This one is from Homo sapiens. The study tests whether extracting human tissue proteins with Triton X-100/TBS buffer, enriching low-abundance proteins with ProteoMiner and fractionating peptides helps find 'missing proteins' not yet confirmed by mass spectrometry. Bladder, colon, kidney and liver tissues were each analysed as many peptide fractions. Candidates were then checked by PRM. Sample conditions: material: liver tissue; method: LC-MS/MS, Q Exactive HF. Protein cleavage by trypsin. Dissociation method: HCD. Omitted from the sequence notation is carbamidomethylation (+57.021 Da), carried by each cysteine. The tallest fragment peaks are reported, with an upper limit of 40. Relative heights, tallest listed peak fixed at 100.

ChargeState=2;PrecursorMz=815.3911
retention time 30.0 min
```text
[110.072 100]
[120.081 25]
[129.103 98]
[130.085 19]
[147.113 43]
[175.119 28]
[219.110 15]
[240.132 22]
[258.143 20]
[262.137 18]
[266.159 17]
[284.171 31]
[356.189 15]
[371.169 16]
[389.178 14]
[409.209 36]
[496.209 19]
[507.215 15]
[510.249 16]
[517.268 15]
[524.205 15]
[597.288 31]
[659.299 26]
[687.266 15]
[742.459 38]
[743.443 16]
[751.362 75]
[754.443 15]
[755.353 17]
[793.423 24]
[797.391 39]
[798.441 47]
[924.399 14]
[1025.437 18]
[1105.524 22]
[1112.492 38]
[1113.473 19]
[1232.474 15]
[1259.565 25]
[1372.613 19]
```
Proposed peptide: KELFSTTTSQCAEK
How sure: 0.99
Monoisotopic mass: 1628.7716 Da | Bond coverage: 7 of 13 | Protein match: WD repeat-containing protein 91 (WDR91, A4D1P6) | Position in protein: 341-354 | Precursor neutral mass: 1628.768 Da | Stretches of unproven order: K1-E2, T7-Q10, C11-E13
Ions assigned:
immonium F 120.08
y1-18 129.10
y1-17 130.09
y1 147.11
b2-18 240.13
b2 258.14
y4 507.22
y8 924.40
y9 1025.44
b10-18 1105.52
y10 1112.49
y11 1259.57
y12 1372.61